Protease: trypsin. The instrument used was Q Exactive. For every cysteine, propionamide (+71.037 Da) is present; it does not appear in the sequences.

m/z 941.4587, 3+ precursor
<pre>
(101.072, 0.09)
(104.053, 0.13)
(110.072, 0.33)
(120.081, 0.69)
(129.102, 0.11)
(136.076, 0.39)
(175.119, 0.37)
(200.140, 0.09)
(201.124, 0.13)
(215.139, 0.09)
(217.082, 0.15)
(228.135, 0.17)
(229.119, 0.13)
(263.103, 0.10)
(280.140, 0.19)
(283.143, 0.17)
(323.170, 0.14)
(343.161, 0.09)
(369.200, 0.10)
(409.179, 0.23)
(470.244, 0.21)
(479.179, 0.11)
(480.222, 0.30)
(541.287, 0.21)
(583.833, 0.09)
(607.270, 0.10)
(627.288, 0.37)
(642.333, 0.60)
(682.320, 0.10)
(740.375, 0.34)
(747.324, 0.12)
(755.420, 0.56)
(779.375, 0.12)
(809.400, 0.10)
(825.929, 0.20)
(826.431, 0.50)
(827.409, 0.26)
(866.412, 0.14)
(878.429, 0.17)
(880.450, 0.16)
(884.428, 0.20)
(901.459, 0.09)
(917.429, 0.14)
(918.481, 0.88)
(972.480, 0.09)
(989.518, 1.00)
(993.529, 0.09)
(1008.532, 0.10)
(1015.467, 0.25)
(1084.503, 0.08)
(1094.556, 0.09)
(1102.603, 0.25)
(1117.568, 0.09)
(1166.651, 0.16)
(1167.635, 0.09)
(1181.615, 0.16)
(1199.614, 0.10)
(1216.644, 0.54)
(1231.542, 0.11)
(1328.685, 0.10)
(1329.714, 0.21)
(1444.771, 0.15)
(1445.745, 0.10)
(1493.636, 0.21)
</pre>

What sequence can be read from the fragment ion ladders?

Converting the precursor at m/z 941.4587 (3+) to neutral mass gives 2821.354 Da.

Start at 19.018 (water plus a proton) and follow the y series from the C-terminus:
y1 175.119: +156.101 = R
y3 369.200: +194.081 = possibly G + H (order not shown)
y4 470.244: +101.044 = T
y5 541.287: +71.043 = A
y6 642.333: +101.046 = T
y7 755.420: +113.087 = L/I
y8 918.481: +163.061 = Y
y9 989.518: +71.037 = A
y10 1102.603: +113.085 = L/I
y11 1216.644: +114.041 = N
The last y ion falls 1605.72 short of MH+, which corresponds to an open gap

b series, read from the N-terminus, starting from a proton (1.007):
b? 280.140: +279.133 = an open gap
b? 409.179: +129.039 = E
b? 480.222: +71.043 = A
b? 627.288: +147.066 = F
b? 740.375: +113.087 = L/I
b? 827.409: +87.034 = S
b? 884.428: +57.019 = G
b? 1015.467: +131.039 = M
b? 1231.542: +216.075 = possibly D + T, or E + S (order not shown)
b? 1493.636: +262.094 = possibly D + F, or M + M (order not shown)

Joining the ladders at b 1493.636 and y 1216.644: 113.09 = L/I

Sequence with mass gaps: [gap 279.133]EAFLSGM[gap 216.075][gap 262.094]LNLAYLTAT[gap 194.081]R. Any L could be I.

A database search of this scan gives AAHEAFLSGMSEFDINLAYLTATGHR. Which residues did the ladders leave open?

The gap of 279.133 is AAH, calculated 279.133.
The gap of 216.075 is SE, calculated 216.075.
The gap of 262.094 is FD, calculated 262.095.
The gap of 194.081 is GH, calculated 194.080.
Its calculated mass is 2821.349 Da, and the precursor gives 2821.354.

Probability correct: 0.99
Identified fragments: 104.053 imm M | 110.072 imm H | 120.081 imm F | 136.076 imm Y | 175.119 y1 | 200.140 int. IN-CO | 201.124 int. LS | 215.139 int. LT | 217.082 int. SE | 228.135 int. IN | 229.119 int. DI | 263.103 int. FD | 280.140 b3 | 343.161 int. DIN | 369.200 y3 | 409.179 b4 | 470.244 y4 | 479.179 int. SEFD | 480.222 b5 | 541.287 y5 | 607.270 b12-H2O²⁺ | 627.288 b6 | 642.333 y6 | 740.375 b7 | 747.324 b14²⁺ | 755.420 y7 | 809.400 b8-H2O | 827.409 b8 | 866.412 b9-H2O | 884.428 b9 | 901.459 y8-NH3 | 917.429 b17²⁺ | 918.481 y8 | 989.518 y9 | 1015.467 b10 | 1102.603 y10 | 1199.614 y11-NH3 | 1216.644 y11 | 1231.542 b12 | 1493.636 b14